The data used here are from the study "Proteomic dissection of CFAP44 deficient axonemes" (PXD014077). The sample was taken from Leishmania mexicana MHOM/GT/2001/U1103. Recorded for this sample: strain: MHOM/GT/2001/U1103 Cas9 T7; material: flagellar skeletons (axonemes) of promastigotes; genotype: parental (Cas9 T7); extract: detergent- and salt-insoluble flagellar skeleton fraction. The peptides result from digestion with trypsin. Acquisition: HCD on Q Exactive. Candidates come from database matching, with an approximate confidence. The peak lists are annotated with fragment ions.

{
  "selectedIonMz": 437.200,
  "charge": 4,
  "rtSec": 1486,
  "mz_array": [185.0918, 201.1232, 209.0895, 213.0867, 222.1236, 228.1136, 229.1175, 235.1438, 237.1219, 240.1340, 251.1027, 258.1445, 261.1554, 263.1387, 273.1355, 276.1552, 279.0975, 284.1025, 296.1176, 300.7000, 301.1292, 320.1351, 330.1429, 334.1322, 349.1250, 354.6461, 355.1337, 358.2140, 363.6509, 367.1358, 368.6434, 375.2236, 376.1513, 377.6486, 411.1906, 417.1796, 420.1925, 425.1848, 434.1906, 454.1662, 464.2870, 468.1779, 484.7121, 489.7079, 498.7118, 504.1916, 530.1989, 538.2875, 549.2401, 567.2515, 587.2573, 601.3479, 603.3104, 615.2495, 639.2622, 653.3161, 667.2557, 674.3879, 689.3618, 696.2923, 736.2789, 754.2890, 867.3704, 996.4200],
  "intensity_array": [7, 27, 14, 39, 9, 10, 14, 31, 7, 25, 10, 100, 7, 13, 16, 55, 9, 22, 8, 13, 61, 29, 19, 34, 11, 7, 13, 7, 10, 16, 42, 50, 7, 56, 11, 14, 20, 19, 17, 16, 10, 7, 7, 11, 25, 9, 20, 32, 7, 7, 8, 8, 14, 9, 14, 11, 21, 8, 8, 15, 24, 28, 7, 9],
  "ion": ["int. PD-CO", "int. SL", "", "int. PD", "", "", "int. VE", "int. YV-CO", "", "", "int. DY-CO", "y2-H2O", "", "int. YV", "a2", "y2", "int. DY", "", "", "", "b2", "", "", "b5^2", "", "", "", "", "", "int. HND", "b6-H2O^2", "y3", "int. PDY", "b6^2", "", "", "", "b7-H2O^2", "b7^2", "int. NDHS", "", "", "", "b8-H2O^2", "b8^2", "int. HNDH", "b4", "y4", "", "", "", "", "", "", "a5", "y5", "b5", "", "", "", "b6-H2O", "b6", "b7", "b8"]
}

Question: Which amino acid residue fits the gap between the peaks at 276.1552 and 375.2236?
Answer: Measured gap 99.0684 versus residue mass 99.0684: a match to valine (V).

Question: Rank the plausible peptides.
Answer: YHNDHSLEPDYVEK
Reliability: secure
Not ruled out: nothing close